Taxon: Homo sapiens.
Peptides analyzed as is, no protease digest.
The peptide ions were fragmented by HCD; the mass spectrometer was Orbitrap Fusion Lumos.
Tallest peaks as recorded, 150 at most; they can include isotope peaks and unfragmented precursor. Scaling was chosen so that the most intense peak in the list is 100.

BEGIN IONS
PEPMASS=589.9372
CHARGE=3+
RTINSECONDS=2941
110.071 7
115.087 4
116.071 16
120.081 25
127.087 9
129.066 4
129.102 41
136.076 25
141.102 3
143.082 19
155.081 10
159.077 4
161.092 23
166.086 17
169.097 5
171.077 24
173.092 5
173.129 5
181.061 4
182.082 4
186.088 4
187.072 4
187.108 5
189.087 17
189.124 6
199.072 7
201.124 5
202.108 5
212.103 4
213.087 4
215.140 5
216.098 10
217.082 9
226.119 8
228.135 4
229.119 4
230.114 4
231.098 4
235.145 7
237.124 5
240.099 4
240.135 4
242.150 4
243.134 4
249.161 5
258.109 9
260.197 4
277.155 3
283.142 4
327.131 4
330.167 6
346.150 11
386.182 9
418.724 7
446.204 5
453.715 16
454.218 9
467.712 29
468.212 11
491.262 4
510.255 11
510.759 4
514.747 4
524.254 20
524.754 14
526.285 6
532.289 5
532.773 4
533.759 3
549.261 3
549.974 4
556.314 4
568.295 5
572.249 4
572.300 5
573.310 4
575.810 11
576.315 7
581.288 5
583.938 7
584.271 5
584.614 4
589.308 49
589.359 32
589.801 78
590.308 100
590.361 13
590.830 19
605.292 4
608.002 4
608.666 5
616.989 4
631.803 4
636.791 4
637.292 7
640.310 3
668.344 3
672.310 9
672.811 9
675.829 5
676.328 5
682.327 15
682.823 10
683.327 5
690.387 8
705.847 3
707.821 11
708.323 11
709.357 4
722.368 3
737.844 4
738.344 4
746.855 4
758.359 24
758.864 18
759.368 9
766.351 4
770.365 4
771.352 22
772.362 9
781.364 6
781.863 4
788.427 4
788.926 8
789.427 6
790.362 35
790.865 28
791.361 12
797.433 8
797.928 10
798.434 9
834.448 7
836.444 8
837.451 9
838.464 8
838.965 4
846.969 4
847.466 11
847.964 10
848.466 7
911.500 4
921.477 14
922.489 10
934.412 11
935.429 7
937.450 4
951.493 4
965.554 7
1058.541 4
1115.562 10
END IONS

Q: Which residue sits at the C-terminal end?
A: Phenylalanine, i.e. F.

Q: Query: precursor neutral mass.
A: That works out to 1766.790 Da: (m/z − 1.00728) × 3.

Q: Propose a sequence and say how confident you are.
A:
- STSETM[+15.9949]GHSADRLAAAF - 99%

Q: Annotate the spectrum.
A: imm(H) (110.071), imm(F) (120.081), a2 (161.092), y1 (166.086), b2-H2O (171.077), b2 (189.087), y2 (237.124), b3-H2O (258.109), precursor-H2O^3 (583.938), precursor-H2O^3 M+1 (584.271), y12^2 (631.803), y13^2 (682.327), y13^2 M+1 (682.823), y13^2 M+2 (683.327), y14-H2O^2 (737.844), y14-H2O^2 M+1 (738.344), y14^2 (746.855), b15^2 (766.351), y15-H2O^2 (781.364), y15-H2O^2 M+1 (781.863), y15^2 (790.362), y15^2 M+1 (790.865), y15^2 M+2 (791.361), y8 (834.448), y9 (921.477), y10 (1058.541), y11 (1115.562)
Further peaks fit a co-eluting peptide: SQKFPKAEFV (2+), giving b2 (216.098), b4 (491.262), y6 (690.387), y7 (837.451), y8 (965.554)